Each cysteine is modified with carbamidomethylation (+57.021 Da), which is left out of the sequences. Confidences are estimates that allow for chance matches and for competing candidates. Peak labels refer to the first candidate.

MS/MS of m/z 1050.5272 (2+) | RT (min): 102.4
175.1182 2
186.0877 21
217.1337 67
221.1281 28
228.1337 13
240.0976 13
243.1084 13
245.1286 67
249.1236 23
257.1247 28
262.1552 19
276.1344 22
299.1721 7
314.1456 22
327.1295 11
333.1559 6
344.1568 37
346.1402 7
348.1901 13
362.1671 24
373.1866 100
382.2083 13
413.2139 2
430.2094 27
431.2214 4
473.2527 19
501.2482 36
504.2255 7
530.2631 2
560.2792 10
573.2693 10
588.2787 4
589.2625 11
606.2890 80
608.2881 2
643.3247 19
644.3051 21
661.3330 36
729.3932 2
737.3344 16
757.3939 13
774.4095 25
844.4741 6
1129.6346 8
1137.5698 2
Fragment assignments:
| m/z | ion |
|---|---|
| 373.1866 | int(PFQ) |
| 606.2890 | y6+ |
| 344.1568 | y4-H2O+ |
| 501.2482 | int(PFQGA) |
| 661.3330 | b6+ |
| 257.1247 | int(QGA) |
| 221.1281 | a2+ |
| 430.2094 | int(PFQG) |
| 774.4095 | b7+ |
| 362.1671 | y4+ |
| 249.1236 | b2+ |
| 314.1456 | int(QNA) |
| 644.3051 | b6-NH3+ |
| 643.3247 | b6-H2O+ |
| 737.3344 | y7+ |
| 757.3939 | b7-NH3+ |
| 348.1901 | b3+ |
| 589.2625 | y6-NH3+ |
| 573.2693 | b5-NH3+ |
| 504.2255 | int(MPFQ) |
| 299.1721 | int(NAI) |
| 333.1559 | int(FQG) |
| 588.2787 | y6-H2O+ |
| 1137.5698 | b10+ |
| 413.2139 | int(VQNA) |
Peptide: TFVQNAIFDTLLMPFQGAS 0.90
Precursor mass error: +0.0 ppm
Bond coverage: 8 of 18
Precursor neutral mass: 2099.040 Da

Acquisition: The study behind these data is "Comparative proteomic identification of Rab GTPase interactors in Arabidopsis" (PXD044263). Source species: Arabidopsis thaliana. Protein digestion was performed with trypsin. The experiment used Q Exactive as its mass spectrometer.